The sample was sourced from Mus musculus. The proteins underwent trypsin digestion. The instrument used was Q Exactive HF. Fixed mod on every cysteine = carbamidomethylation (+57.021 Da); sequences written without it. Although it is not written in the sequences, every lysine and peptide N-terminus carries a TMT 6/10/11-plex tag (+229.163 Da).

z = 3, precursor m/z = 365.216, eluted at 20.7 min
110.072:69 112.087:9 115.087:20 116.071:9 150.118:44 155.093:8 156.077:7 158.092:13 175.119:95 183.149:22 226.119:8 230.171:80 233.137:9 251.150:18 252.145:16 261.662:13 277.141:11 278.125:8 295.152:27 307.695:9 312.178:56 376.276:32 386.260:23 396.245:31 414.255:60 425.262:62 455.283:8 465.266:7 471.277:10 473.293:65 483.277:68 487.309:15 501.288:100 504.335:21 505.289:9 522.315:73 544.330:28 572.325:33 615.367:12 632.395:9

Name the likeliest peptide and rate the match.
1. PSSAPLHR (99%)

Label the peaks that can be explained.
| m/z | ion |
|---|---|
| 501.288 | b3 |
| 175.119 | y1 |
| 230.171 | tag ion |
| 522.315 | y4 |
| 110.072 | imm(H) |
| 483.277 | b3-H2O |
| 473.293 | a3 |
| 425.262 | y3 |
| 414.255 | b2 |
| 312.178 | y2 |
| 572.325 | b4 |
| 396.245 | b2-H2O |
| 544.330 | a4 |
| 295.152 | y2-NH3 |
| 386.260 | a2 |
| 251.150 | int LH |
| 158.092 | y1-NH3 |
| 261.662 | y4²⁺ |
| 505.289 | y4-NH3 |
| 112.087 | imm(R-NH3) |

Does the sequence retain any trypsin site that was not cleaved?
No missed sites.

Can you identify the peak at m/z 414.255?
The ion b2 accounts for m/z 414.255: the first 2 residues (PS), charge 1+.

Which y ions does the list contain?
y1, y2, y3 and y4.